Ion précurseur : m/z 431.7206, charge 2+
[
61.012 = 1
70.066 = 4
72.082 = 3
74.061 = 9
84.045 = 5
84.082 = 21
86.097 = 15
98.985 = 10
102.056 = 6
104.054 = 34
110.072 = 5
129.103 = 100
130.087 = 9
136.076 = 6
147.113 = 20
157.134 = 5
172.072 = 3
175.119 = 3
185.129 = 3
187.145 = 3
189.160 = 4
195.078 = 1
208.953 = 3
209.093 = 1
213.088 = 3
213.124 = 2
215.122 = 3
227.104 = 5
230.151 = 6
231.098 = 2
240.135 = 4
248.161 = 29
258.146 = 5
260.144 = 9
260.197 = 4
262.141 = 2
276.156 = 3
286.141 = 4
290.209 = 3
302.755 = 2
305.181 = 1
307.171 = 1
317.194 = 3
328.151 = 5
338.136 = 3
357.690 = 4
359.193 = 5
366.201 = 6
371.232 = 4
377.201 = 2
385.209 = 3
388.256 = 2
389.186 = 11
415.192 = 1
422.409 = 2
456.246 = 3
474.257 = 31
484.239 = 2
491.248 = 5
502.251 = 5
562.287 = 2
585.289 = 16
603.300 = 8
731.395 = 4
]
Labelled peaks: 147.113 [y1 +K] | 248.161 [y2 +T] | 377.201 [y3 +E] | 474.257 [y4 +P] | 603.300 [y5 +E] | 731.395 [y6 +K] | 366.201 [y6++] | 260.144 [b2 +MK] | 389.186 [b3 +E] | 129.103 [y1-H2O] | 130.087 [y1-NH3] | 230.151 [y2-H2O] | 359.193 [y3-H2O] | 456.246 [y4-H2O] | 585.289 [y5-H2O] | 357.690 [y6-NH3++] | 209.093 [int EP-H2O] | 213.088 [int ET-H2O] | 227.104 [int EP] | 231.098 [int ET] | 240.135 [int KE-H2O] | 258.146 [int KE] | 328.151 [int PET] | 484.239 [int KEPE] | 70.066 [P immonium] | 74.061 [T immonium] | 84.045 [E-H2O immonium] | 84.082 [K-NH3 immonium] | 102.056 [E immonium] | 104.054 [M immonium]
Best match: MKEPETK 0.99
Modifications: none
Cleavages seen: 6 of 6
Protein match: PDZ and LIM domain protein Zasp (Zasp52, A1ZA47)
Protein positions: 1579-1585
Species: Drosophila melanogaster
Order not shown by the fragments: none

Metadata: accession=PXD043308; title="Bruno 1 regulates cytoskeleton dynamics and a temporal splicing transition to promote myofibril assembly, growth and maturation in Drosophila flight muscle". In terms of species, the sample is from Drosophila melanogaster. Conditions of this sample: material: flight muscle. The peptides come from proteins digested with trypsin. Run on Q Exactive HF, fragmented with HCD.